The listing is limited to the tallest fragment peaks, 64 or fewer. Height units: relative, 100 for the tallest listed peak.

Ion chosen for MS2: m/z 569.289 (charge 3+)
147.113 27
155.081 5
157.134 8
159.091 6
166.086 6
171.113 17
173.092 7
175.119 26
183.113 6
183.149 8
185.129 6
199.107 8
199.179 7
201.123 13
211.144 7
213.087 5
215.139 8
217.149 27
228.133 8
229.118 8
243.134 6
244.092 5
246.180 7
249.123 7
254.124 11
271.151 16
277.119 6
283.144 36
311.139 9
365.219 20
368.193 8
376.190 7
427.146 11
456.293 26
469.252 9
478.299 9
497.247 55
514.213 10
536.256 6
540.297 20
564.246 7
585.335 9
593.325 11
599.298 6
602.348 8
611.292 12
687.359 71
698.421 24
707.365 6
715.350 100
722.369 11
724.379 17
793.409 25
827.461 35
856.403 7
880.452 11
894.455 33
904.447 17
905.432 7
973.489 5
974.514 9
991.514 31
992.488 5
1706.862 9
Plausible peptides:
* NRPEAFPTAEDIFAK - almost certain, 99%
Mods: none | Chemical formula: C77H116N20O24 | Explained intensity: 49% | Backbone bonds with an ion: 10 of 14 | Neutral mass: 1704.845 Da
Labelled peaks: y1 at 147.113 | y3 at 365.219 | y3²⁺ at 183.113 | y4 at 478.299 | y5 at 593.325 | y6 at 722.369 | y7 at 793.409 | y8 at 894.455 | y9 at 991.514 | b2 at 271.151 | b4 at 497.247 | b4²⁺ at 249.123 | b6 at 715.350 | y2-NH3 at 201.123 | y9-H2O at 973.489 | b2-NH3 at 254.124 | a4 at 469.252 | a6 at 687.359 | internal DIF at 376.190 | internal PTAED at 514.213

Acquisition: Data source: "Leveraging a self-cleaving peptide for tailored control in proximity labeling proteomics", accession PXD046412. Material from Homo sapiens was analysed. The study tests a T2A self-cleaving peptide and a non-cleavable mutant as matched controls for TurboID proximity labeling, so that the protein of interest is present in both experimental and control setups. It is applied to find interactors of the glucocorticoid receptor and the SARS-CoV-2 nucleocapsid and NSP7 proteins in doxycycline-inducible human cells. Sample conditions: material: cells; extract: streptavidin pull-down of biotinylated proteins. Protein cleavage by trypsin. Acquisition was done on Q Exactive HF. Where isotope peaks gave a fragment's charge, it was converted to its singly charged m/z.